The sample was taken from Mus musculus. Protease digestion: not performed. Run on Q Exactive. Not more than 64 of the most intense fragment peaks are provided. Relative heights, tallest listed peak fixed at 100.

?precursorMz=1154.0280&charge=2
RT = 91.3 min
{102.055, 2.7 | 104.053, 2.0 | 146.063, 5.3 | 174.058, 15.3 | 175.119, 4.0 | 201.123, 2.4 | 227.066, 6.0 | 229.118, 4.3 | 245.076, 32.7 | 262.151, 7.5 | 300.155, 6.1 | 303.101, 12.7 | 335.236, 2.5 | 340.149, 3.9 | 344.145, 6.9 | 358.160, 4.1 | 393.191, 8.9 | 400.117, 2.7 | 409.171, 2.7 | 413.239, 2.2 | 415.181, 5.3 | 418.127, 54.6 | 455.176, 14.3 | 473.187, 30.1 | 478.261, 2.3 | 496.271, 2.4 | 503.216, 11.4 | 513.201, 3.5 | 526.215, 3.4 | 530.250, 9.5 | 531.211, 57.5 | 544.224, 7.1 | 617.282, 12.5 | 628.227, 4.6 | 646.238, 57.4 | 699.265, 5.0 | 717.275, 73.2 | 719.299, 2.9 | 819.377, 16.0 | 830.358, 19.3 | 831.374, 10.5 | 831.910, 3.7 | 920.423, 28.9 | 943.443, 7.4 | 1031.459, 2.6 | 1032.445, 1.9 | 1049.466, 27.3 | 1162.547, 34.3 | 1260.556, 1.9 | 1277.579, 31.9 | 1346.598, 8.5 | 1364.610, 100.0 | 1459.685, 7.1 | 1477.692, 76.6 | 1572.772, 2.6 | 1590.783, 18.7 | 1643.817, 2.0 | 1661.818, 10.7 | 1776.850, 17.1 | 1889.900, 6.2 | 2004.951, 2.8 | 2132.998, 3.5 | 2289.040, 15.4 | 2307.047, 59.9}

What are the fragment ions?
immonium E = 102.055, immonium M = 104.053, a1+ = 146.063, b1+ = 174.058, y1+ = 175.119, internal LS = 201.123, internal ED-H2O = 227.066, internal DL = 229.118, internal ED = 245.076, y2+ = 262.151, internal LDA = 300.155, b2+ = 303.101, internal EDL-H2O = 340.149, internal DLD = 344.145, internal EDL = 358.160, y3+ = 393.191, b3-H2O+ = 400.117, internal LDAL = 413.239, internal DLDA = 415.181, b3+ = 418.127, internal EDLD = 473.187, a4+ = 503.216, b4-H2O+ = 513.201, y4+ = 530.250, b4+ = 531.211, y5+ = 617.282, b5-H2O+ = 628.227, b5+ = 646.238, b6-H2O+ = 699.265, b6+ = 717.275, y7+ = 819.377, b7+ = 830.358, y8+ = 920.423, b8+ = 943.443, y9-H2O+ = 1031.459, y9-NH3+ = 1032.445, y9+ = 1049.466, y10+ = 1162.547, y11-NH3+ = 1260.556, y11+ = 1277.579, y12-H2O+ = 1346.598, y12+ = 1364.610, y13-H2O+ = 1459.685, y13+ = 1477.692, y14-H2O+ = 1572.772, y14+ = 1590.783, y15-H2O+ = 1643.817, y15+ = 1661.818, y16+ = 1776.850, y18+ = 2004.951, precursor+ = 2307.047

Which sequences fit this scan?
[+42.0106]-MEDLDALLSDLETTTSHMSR [very strong, 99%]

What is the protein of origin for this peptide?
Transforming growth factor beta-1-induced transcript 1 protein (Tgfb1i1, Q62219), residues 1 to 20.

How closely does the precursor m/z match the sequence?
By calculation the m/z is 1154.0276, which means an error of +0.4 ppm.